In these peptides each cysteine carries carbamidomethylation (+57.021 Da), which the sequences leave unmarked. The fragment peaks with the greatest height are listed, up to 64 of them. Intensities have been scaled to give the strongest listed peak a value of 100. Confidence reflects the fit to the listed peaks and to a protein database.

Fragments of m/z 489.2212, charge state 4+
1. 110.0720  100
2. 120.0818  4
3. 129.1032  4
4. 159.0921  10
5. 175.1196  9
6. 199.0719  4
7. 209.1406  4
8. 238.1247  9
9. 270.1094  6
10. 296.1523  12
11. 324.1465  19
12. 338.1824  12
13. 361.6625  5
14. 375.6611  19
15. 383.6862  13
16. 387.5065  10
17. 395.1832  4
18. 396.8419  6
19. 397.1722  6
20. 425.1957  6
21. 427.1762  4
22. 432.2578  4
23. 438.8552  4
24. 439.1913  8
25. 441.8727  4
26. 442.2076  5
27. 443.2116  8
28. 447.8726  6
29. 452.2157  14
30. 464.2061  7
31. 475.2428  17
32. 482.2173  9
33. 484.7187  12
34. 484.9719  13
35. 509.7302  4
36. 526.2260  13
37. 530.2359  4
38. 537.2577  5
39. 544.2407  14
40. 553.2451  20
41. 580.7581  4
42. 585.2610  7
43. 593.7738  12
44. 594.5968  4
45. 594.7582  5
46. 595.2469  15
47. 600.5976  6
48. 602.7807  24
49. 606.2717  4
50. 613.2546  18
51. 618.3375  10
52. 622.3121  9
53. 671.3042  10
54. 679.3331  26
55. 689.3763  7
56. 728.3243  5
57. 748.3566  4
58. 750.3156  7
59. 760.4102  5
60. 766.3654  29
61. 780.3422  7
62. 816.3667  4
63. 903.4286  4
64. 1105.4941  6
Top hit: HWASMHVSDHSGFHYR, 99%
Calculated mass: 1952.8489 Da; Precursor mass error: +3.5 ppm; Bonds covered: 15 of 15; Precursor neutral mass: 1952.856 Da
Annotation: y1 175.1196, y2 338.1824, y3 475.2428, y3++ 238.1247, y4 622.3121, y5 679.3331, y6 766.3654, y6++ 383.6862, y7 903.4286, y7++ 452.2157, y8++ 509.7302, y9 1105.4941, y9++ 553.2451, y10++ 602.7807, y11++ 671.3042, y11+++ 447.8726, y13++ 780.3422, y14+++ 544.2407, y15+++ 606.2717, b2 324.1465, b3 395.1832, b4 482.2173, b5 613.2546, b6 750.3156, b6++ 375.6611, b7++ 425.1957, b9++ 526.2260, b10++ 594.7582, b10+++ 396.8419, y6-H2O 748.3566, y7-H2O++ 443.2116, y10-H2O++ 593.7738, b4-H2O 464.2061, b5-H2O 595.2469, a2 296.1523, a5 585.2610, p-H2O++++ 484.7187, int ASMH 427.1762, int HVSD 439.1913, imm. H 110.0720, imm. F 120.0818, imm. W 159.0921, b10+++ iso1 397.1722, p-H2O++++ iso1 484.9719

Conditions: The biological source of the sample is Homo sapiens. The digestion used trypsin. The data were collected using HCD fragmentation.